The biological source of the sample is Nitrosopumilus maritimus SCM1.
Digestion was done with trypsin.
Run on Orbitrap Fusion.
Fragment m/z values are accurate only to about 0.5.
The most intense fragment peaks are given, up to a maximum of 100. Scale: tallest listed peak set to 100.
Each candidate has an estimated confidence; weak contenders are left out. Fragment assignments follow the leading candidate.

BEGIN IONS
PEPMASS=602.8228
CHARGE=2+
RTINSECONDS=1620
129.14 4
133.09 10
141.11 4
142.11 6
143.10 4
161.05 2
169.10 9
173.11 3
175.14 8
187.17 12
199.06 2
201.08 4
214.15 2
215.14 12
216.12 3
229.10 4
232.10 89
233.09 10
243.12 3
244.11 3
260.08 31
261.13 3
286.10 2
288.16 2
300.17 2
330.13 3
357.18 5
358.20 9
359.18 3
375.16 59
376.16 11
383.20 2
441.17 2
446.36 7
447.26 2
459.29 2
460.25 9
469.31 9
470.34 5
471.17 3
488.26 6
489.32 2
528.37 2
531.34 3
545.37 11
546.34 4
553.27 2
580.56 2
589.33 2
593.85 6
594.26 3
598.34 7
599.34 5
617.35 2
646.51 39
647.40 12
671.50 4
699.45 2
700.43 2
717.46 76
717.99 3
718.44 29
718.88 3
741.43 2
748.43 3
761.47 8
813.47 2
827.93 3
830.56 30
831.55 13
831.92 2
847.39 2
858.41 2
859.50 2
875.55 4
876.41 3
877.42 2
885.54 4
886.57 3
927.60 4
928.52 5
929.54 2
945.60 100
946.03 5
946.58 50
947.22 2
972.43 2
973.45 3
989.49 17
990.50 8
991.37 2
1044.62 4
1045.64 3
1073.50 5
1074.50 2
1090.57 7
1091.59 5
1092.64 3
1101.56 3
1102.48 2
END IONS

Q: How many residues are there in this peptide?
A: Residues: 11.

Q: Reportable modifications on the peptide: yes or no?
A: Yes. To report: carbamidomethylation on C1.

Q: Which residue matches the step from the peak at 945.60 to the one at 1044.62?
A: Between the peaks lies a gap of 99.02, matching valine (V), for which the residue mass is 99.07.

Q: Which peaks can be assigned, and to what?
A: 133.09 = a1, 175.14 = y1, 232.10 = a2, 260.08 = b2, 288.16 = y2, 358.20 = y3-NH3, 359.18 = y3-NH3 iso1, 375.16 = b3, 376.16 = b3 iso1, 446.36 = y4, 447.26 = y4 iso1, 460.25 = a4, 488.26 = b4, 489.32 = b4 iso1, 528.37 = y5-NH3, 531.34 = a5, 545.37 = y5, 546.34 = y5 iso1, 646.51 = y6, 647.40 = y6 iso1, 699.45 = y7-H2O, 700.43 = y7-NH3, 717.46 = y7, 741.43 = b7-H2O, 830.56 = y8, 831.55 = y8 iso1, 927.60 = y9-H2O, 928.52 = y9-NH3, 929.54 = y9-NH3 iso1, 945.60 = y9, 1044.62 = y10

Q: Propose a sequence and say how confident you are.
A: C(cam)VDIATVASIR [99%]

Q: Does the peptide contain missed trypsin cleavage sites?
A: No site was missed.

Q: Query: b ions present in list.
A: b2, b3 and b4.

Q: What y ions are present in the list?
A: y1, y2, y4, y5, y6, y7, y8, y9 and y10.